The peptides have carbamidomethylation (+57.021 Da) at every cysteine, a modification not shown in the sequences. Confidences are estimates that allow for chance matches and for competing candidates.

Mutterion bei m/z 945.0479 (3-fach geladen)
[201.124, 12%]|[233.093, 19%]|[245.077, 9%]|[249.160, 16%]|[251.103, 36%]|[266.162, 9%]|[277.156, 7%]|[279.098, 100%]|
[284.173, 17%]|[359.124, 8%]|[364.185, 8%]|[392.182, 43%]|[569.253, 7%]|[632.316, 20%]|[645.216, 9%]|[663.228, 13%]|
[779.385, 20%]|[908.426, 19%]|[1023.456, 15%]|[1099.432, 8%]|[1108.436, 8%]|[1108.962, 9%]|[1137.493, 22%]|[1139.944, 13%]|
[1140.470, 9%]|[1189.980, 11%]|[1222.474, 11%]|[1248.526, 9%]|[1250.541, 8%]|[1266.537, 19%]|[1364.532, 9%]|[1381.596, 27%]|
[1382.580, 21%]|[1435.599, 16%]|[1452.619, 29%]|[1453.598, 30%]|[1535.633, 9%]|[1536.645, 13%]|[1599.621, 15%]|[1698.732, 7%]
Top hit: YDLYGTDENYM[Oxidation]ADENDEFSNFHK
P(correct): 0.99
Mods: oxidation on M11
Theoretical neutral mass: 2832.1133 Da
Mass error: +3.0 ppm
Share of listed intensity explained: 67%
Bond coverage: 12 of 22
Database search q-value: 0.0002
Measured neutral mass: 2832.122 Da
Order not fixed by the main ion series: Y1-D2, G5-Y10, A12-D13, S19-F21, H22-K23
Peak assignments:
279.098: b2
392.182: b3
251.103: a2
1452.619: y12
1137.493: y9
632.316: y5
779.385: y6
1266.537: y10
908.426: y7
284.173: y2
249.160: internal LY-CO
1599.621: y13
1023.456: y8
1139.944: y19++
1536.645: y13-CH4SO iso1
1364.532: y11-NH3
266.162: y2-H2O
1248.526: y10-H2O
1535.633: y13-CH4SO
245.077: internal DE
364.185: a3
277.156: internal LY
569.253: y9++

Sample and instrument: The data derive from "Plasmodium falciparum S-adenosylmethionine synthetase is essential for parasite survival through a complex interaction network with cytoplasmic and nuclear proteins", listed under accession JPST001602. Sample details: organism: Plasmodium falciparum; strain: NF54; extract: streptavidin pull-down of biotinylated proteins; method: nanoLC-MS/MS Orbitrap Exploris 480 DDA positive mode. Digestion enzyme: trypsin. Fragmentation was done with HCD.